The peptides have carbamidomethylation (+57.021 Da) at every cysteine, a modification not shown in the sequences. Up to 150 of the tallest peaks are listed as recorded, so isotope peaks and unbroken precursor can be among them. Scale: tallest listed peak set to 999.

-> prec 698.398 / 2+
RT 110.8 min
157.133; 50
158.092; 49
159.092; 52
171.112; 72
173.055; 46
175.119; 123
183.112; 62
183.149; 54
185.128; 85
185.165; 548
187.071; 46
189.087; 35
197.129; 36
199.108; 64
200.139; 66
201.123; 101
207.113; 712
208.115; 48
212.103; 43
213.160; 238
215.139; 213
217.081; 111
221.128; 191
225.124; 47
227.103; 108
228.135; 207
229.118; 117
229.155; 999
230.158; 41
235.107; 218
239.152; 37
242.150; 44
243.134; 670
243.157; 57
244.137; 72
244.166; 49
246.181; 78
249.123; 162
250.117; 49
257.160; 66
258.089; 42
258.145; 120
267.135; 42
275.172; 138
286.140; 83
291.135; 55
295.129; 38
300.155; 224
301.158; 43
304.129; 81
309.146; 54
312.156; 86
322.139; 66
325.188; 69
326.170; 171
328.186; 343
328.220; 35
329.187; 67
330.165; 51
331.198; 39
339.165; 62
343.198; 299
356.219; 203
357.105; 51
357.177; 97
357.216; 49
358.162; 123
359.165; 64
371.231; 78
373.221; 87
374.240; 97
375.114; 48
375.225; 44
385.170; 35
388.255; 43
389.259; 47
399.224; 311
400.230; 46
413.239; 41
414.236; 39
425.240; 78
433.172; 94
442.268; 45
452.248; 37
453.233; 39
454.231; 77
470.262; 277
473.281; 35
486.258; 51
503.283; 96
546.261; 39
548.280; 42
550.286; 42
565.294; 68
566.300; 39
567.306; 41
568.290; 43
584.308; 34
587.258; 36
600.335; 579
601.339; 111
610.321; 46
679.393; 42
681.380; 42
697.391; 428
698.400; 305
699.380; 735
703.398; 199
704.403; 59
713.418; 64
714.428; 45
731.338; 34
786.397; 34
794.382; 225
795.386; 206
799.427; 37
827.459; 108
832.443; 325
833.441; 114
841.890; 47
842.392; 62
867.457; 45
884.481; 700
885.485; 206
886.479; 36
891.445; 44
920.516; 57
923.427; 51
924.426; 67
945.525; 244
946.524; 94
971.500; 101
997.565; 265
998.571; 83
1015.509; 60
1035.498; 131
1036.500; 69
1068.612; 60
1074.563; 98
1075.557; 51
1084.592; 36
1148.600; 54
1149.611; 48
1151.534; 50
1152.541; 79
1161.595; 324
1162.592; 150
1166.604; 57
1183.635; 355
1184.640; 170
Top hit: VIDALGNLPEVQK, 0.99
Bond coverage: 10 of 12
Protein's organism: Aquifex aeolicus
Neutral mass: 1394.781 Da
Order taken from the database: V1-I2, Q12-K13
What each peak is: 185.165 -> a2; 213.160 -> b2; 242.150 -> internal ALG; 257.160 -> y2-H2O; 258.145 -> y2-NH3; 275.172 -> y2; 300.155 -> internal IDA; 301.158 -> internal IDA iso1; 325.188 -> internal NLP; 326.170 -> internal PEV; 328.186 -> b3; 329.187 -> b3 iso1; 339.165 -> internal EVQ-H2O; 357.177 -> internal EVQ; 357.216 -> y6^2; 371.231 -> a4; 374.240 -> y3; 399.224 -> b4; 400.230 -> b4 iso1; 413.239 -> internal IDAL; 414.236 -> y7^2; 454.231 -> internal NLPE; 486.258 -> y4-NH3; 503.283 -> y4; 600.335 -> y5; 601.339 -> y5 iso1; 698.400 -> precursor^2; 713.418 -> y6; 827.459 -> y7; 867.457 -> y8-NH3; 884.481 -> y8; 885.485 -> y8 iso1; 997.565 -> y9; 998.571 -> y9 iso1; 1068.612 -> y10; 1166.604 -> y11-NH3; 1183.635 -> y11; 1184.640 -> y11 iso1
Probable second peptide in the scan: SFSELESLQEVK (2+), giving 235.107 -> b2; 246.181 -> y2; 322.139 -> b3; 375.225 -> y3; 703.398 -> y6; 832.443 -> y7; 945.525 -> y8; 1074.563 -> y9; 1161.595 -> y10

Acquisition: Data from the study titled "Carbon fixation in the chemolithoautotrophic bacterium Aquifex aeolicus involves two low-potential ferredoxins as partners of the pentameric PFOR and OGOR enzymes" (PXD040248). Sample from Aquifex aeolicus. The sample: strain: VF5; material: cells; medium: SME mineral medium with thiosulfate under H2/CO2; time: late exponential phase; extract: total protein extract (5% SDS), S-Trap digestion. Digestion was done with trypsin. Mass spectrometer: Q Exactive. Fragmentation method: HCD.